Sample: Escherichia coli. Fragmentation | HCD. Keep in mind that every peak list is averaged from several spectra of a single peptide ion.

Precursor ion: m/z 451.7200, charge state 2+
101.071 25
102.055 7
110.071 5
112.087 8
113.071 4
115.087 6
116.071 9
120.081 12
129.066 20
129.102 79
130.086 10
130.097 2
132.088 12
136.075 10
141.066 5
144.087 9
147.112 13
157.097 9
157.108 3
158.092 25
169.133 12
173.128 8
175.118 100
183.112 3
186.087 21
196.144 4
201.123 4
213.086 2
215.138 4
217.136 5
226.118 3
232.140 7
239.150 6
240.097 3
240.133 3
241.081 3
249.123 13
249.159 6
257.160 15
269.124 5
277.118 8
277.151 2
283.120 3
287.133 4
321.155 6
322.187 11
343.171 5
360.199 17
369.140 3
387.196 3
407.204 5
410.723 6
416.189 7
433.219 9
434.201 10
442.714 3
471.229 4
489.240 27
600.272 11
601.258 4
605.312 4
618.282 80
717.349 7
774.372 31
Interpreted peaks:
- y1 +R, 175.118
- y2 +G, 232.140
- y3 +Q, 360.199
- y4 +E, 489.240
- y5 +E, 618.282
- y6 +V, 717.349
- y7 +G, 774.372
- b2 +GA, 129.066
- b3 +G, 186.087
- y1-H2O, 157.108
- y3-NH3, 343.171
- y4-H2O, 471.229
- y5-H2O, 600.272
- y5-NH3, 601.258
- a2, 101.071
- a3, 158.092
- precursor-H2O^2+, 442.714
- int GV-CO, 129.102
- int GV, 157.097
- imm(E), 102.055
- imm(R-NH3), 112.087
Sequence: GAGVEEQGR, 99%
PTMs: none
Formula: C35H59N13O15
Monoisotopic mass: 901.4254 Da
Share of listed intensity explained: 64%
Organism: Escherichia coli
Stretches of unproven order: G1-A2